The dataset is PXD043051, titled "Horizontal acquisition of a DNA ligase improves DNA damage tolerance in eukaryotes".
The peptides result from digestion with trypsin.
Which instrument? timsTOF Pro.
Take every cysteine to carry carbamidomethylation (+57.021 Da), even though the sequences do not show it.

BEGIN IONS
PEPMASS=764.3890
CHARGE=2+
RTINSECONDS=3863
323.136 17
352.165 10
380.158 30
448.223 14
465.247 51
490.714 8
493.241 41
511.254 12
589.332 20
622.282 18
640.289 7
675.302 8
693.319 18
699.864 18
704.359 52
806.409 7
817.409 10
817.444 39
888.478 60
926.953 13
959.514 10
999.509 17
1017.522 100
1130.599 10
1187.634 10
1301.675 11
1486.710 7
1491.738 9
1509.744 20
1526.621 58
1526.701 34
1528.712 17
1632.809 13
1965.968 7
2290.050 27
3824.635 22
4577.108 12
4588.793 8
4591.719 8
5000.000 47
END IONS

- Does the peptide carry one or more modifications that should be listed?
  None to report.

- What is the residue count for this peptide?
  14 amino acid residues.

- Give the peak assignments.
  323.136  b3-H2O
380.158  b4-H2O
493.241  b5-H2O
511.254  b5
589.332  y5
622.282  b6-H2O
640.289  b6
693.319  b7-H2O
699.864  y13++
704.359  y6
806.409  b8-H2O
817.444  y7
888.478  y8
999.509  y9-H2O
1017.522  y9
1130.599  y10
1187.634  y11
1301.675  y12

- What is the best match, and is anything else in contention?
  EPNGIEAIDEAITR
Confidence in the match: 99%

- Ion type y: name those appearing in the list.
  y5, y6, y7, y8, y9, y10, y11, y12 and y13.